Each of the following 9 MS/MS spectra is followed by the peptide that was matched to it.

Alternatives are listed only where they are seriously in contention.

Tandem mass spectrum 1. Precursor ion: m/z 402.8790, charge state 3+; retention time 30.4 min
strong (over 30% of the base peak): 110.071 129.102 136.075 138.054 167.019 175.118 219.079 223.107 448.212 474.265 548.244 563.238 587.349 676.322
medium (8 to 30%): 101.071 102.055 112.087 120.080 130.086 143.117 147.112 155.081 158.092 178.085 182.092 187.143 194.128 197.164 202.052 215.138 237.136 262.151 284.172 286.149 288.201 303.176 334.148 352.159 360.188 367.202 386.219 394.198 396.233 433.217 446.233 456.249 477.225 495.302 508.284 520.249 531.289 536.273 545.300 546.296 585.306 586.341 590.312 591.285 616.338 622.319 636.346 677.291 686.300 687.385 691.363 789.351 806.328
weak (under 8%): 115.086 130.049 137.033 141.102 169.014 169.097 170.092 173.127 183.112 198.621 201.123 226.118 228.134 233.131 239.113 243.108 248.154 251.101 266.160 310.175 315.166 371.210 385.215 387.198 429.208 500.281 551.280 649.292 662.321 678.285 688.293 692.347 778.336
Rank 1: HVDPAAAVNQGK (90%)
Chemical formula: C51H83N17O17 | Calculated mass: 1205.6153 Da | Precursor neutral mass: 1205.615 Da
Annotation:
y1: 147.112
y4: 446.233
y5: 545.300
y6: 616.338
b2: 237.136
b3: 352.159
b5: 520.249
b6: 591.285
b7: 662.321
y1-H2O: 129.102
y1-NH3: 130.086
y3-NH3: 315.166
y4-NH3: 429.208
b3-H2O: 334.148
Imm-Q: 101.071
Imm-H: 110.071

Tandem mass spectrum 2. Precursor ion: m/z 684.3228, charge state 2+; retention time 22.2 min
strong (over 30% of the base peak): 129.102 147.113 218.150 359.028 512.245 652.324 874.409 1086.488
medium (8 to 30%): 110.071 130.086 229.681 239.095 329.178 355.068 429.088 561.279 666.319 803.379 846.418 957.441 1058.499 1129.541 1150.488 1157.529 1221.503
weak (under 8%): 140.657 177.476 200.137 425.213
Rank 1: FRQEQNAM[+15.9949]EAK (99%)
Chemical formula: C56H90N18O20S | Calculated mass: 1366.6299 Da | Precursor neutral mass: 1366.631 Da
Annotation:
y1: 147.113
y2: 218.150
b4: 561.279
b6: 803.379
b7: 874.409
b9: 1150.488
y1-H2O: 129.102
y1-NH3: 130.086
y2-H2O: 200.137
y3-H2O: 329.178
b10-CH4SO: 1157.529
a7: 846.418
precursor-CH4SO 2+: 652.324

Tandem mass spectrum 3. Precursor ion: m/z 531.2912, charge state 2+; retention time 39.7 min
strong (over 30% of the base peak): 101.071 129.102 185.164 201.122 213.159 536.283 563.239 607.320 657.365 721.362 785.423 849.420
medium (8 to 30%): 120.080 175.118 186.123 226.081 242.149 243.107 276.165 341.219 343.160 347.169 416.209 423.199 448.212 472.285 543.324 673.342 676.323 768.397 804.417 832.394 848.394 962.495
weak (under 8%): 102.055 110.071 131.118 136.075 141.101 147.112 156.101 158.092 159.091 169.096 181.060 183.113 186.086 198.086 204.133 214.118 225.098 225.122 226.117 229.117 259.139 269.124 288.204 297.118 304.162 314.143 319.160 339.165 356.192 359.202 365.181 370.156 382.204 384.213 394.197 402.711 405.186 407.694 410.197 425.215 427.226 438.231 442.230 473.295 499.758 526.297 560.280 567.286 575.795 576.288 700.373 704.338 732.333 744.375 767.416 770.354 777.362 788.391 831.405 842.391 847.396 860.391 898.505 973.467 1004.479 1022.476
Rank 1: VLQNALM[+15.9949]TR (99%)
Chemical formula: C44H80N14O14S | Calculated mass: 1060.5699 Da | Precursor neutral mass: 1060.568 Da
Annotation:
y1: 175.118
y2: 276.165
y3: 423.199
y4: 536.283
y5: 607.320
y5 2+: 304.162
y6: 721.362
y7: 849.420
y7 2+: 425.215
y8: 962.495
b2: 213.159
b3: 341.219
b5: 526.297
y1-NH3: 158.092
y2-NH3: 259.139
y3-CH4SO: 359.202
y3-H2O: 405.186
y4-CH4SO: 472.285
y5-CH4SO: 543.324
y6-CH4SO: 657.365
y6-NH3: 704.338
y7-CH4SO: 785.423
y7-H2O: 831.405
y7-NH3: 832.394
y7-H2O 2+: 416.209
y8-CH4SO: 898.505
b4-NH3: 438.231
b7-H2O: 768.397
a2: 185.164
int(NA): 186.086
int(LQ): 242.149
int(QN): 243.107
int(QNA): 314.143
int(LQN): 356.192
int(LQNA): 427.226
Imm-Q: 101.071

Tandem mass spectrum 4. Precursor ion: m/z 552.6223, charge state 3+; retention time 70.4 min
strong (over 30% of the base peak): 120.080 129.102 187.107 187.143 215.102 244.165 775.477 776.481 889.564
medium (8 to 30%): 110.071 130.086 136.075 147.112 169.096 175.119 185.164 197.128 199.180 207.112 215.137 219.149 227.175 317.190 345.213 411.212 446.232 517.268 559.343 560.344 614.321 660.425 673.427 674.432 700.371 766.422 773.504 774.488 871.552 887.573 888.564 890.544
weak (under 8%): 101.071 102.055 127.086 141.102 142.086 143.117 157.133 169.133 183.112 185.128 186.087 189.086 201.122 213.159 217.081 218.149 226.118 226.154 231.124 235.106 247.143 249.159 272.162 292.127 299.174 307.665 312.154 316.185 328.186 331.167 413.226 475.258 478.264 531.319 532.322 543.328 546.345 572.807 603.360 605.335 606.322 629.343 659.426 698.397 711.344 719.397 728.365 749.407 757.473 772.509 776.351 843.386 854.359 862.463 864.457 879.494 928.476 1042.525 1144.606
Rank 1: KHYSIAIDNPAEAAR (99%)
Chemical formula: C72H114N22O23 | Calculated mass: 1654.8427 Da | Precursor neutral mass: 1654.845 Da
Annotation:
y1: 175.119
y3: 317.190
y4: 446.232
y5: 517.268
y6: 614.321
y6 2+: 307.665
y7: 728.365
y8: 843.386
b5: 629.343
b6: 700.371
b8: 928.476
b9: 1042.525
y7-NH3: 711.344
b3-H2O: 411.212
Imm-E: 102.055
Imm-H: 110.071
Imm-Y: 136.075

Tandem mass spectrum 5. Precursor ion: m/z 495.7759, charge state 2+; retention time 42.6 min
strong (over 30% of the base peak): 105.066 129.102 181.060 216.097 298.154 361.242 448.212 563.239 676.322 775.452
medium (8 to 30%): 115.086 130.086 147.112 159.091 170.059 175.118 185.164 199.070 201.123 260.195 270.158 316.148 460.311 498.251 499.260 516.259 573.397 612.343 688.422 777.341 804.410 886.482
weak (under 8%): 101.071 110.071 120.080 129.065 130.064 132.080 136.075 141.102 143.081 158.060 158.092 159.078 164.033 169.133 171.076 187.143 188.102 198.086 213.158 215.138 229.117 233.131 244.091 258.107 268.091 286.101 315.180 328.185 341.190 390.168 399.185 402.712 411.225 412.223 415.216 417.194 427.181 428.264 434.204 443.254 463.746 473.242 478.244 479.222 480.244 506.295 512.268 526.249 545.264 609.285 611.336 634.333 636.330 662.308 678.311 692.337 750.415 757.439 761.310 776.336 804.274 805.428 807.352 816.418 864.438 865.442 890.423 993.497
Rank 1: SQSDLVTIK (99%)
Chemical formula: C42H75N11O16 | Calculated mass: 989.5393 Da | Precursor neutral mass: 989.537 Da
Annotation:
y1: 147.112
y2: 260.195
y3: 361.242
y4: 460.311
y5: 573.397
y6: 688.422
y7: 775.452
b2: 216.097
y1-H2O: 129.102
y1-NH3: 130.086
y7-H2O: 757.439
y8-NH3: 886.482
y8-H2O 2+: 443.254
b2-H2O: 198.086
b2-NH3: 199.070
b3-NH3: 286.101
a2: 188.102
int(SDL): 316.148
int(DLV): 328.185
int(SDLV): 415.216
Imm-Q: 101.071

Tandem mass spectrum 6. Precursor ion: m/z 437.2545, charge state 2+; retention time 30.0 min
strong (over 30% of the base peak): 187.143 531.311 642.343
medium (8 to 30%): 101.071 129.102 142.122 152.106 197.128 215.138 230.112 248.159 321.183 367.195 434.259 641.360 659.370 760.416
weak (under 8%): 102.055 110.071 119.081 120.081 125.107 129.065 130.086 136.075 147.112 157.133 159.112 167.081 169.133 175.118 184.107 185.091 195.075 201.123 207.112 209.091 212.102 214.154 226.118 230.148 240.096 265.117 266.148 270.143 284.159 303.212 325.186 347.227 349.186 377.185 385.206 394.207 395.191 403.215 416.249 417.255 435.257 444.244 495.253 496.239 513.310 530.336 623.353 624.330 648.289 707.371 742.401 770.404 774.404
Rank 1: LTQPSVTK (99%)
Chemical formula: C38H68N10O13 | Calculated mass: 872.4967 Da | Precursor neutral mass: 872.494 Da
Annotation:
y1: 147.112
y2: 248.159
y3: 347.227
y4: 434.259
y5: 531.311
y6: 659.370
y7: 760.416
b2: 215.138
y1-H2O: 129.102
y1-NH3: 130.086
y2-H2O: 230.148
y4-H2O: 416.249
y6-H2O: 641.360
y6-NH3: 642.343
y6-H2O 2+: 321.183
y7-H2O: 742.401
b2-H2O: 197.128
b3-H2O: 325.186
a2: 187.143
int(PS-H2O): 167.081
int(PS): 185.091
int(VT): 201.123
int(TQ-H2O): 212.102
int(QP): 226.118
int(TQ): 230.112
int(PSV-H2O): 266.148
int(PSV): 284.159
int(PSVT): 385.206
Imm-Q: 101.071

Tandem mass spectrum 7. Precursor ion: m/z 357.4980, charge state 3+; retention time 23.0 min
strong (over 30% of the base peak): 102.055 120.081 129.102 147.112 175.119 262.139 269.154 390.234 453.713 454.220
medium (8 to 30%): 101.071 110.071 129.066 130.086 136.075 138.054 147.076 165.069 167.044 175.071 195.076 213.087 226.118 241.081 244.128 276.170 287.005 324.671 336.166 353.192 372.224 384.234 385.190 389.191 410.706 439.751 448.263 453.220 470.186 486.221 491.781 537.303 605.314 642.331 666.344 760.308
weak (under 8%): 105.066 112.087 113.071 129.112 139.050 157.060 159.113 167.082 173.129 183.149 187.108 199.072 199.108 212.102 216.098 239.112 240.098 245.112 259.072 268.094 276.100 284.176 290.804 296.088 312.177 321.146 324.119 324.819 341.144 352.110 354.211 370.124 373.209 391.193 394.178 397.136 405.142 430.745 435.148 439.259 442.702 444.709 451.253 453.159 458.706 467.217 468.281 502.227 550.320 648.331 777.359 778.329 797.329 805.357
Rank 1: M[+15.9949]QEEFKDK (99%)
Chemical formula: C45H71N11O17S | Calculated mass: 1069.4750 Da | Precursor neutral mass: 1069.472 Da
Annotation:
y1: 147.112
y2: 262.139
y3: 390.234
y4: 537.303
y4 2+: 269.154
y5: 666.344
b2: 276.100
b3: 405.142
y1-H2O: 129.102
y1-NH3: 130.086
y2-H2O: 244.128
y2-NH3: 245.112
y3-H2O: 372.224
y3-NH3: 373.209
y3-NH3 2+: 187.108
y5-H2O: 648.331
y5-H2O 2+: 324.671
y6-H2O 2+: 389.191
y7-H2O 2+: 453.220
y7-NH3 2+: 453.713
b2-CH4SO: 212.102
b2-NH3: 259.072
b3-CH4SO: 341.144
b4-CH4SO: 470.186
precursor-CH4SO 3+: 336.166
int(FKD): 391.193
Imm-Q: 101.071
Imm-E: 102.055
Imm-F: 120.081

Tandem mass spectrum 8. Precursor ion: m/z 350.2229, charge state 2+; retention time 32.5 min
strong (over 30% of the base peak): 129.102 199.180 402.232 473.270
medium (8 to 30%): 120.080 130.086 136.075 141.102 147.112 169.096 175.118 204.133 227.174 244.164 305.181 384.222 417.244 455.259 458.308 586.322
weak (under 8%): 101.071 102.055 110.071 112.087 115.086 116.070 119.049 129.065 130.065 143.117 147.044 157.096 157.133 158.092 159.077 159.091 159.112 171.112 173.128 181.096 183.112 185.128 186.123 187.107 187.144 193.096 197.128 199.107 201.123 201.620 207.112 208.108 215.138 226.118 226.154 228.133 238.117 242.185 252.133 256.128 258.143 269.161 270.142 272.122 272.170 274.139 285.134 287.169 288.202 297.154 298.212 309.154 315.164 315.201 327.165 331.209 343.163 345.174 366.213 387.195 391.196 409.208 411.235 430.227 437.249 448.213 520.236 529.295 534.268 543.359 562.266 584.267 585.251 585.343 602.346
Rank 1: LIAPTGK (99%)
Chemical formula: C32H58N8O9 | Calculated mass: 698.4327 Da | Precursor neutral mass: 698.431 Da
Annotation:
y1: 147.112
y2: 204.133
y3: 305.181
y4: 402.232
y4 2+: 201.620
y5: 473.270
b2: 227.174
b3: 298.212
y1-H2O: 129.102
y1-NH3: 130.086
y2-H2O: 186.123
y2-NH3: 187.107
y3-H2O: 287.169
y4-H2O: 384.222
y5-H2O: 455.259
y5-H2O 2+: 228.133
a2: 199.180
int(AP-CO): 141.102
int(IA-CO): 157.133
int(TG): 159.077
int(AP): 169.096
int(PT-CO): 171.112
int(PT-H2O): 181.096
int(IA): 185.128
int(PT): 199.107
int(PTG-H2O): 238.117
int(APT-H2O): 252.133
int(PTG): 256.128
int(APT): 270.142
int(APTG): 327.165

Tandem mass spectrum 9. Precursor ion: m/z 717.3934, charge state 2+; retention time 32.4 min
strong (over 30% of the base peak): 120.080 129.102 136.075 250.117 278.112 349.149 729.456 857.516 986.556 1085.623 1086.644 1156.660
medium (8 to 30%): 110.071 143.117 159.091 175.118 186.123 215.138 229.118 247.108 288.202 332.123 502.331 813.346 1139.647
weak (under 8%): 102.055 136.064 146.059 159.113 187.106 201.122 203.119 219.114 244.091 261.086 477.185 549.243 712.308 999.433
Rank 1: NYAVEQNITILR (99%)
Chemical formula: C63H104N18O20 | Calculated mass: 1432.7674 Da | Precursor neutral mass: 1432.772 Da
Annotation:
y1: 175.118
y2: 288.202
y4: 502.331
y6: 729.456
y7: 857.516
y8: 986.556
y9: 1085.623
y10: 1156.660
b2: 278.112
b3: 349.149
b2-NH3: 261.086
b3-NH3: 332.123
a2: 250.117
int(VE-CO): 201.122
int(IT): 215.138
int(VE): 229.118
Imm-E: 102.055
Imm-Y: 136.075

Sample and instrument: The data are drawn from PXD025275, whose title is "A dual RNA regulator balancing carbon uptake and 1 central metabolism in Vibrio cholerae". Sample source (organism): Vibrio cholerae O1 biovar El Tor str. N16961. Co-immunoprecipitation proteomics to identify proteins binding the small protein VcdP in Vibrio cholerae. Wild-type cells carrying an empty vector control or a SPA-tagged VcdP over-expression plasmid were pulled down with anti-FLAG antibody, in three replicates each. Conditions of this sample: material: cell lysate immunoprecipitate; genotype: wild type with SPA-tagged vcdP over-expression plasmid; treatment: anti-FLAG pull-down; medium: LB; time: mid-log phase. Cleavage enzyme: trypsin. Acquisition: HCD on Q Exactive Plus.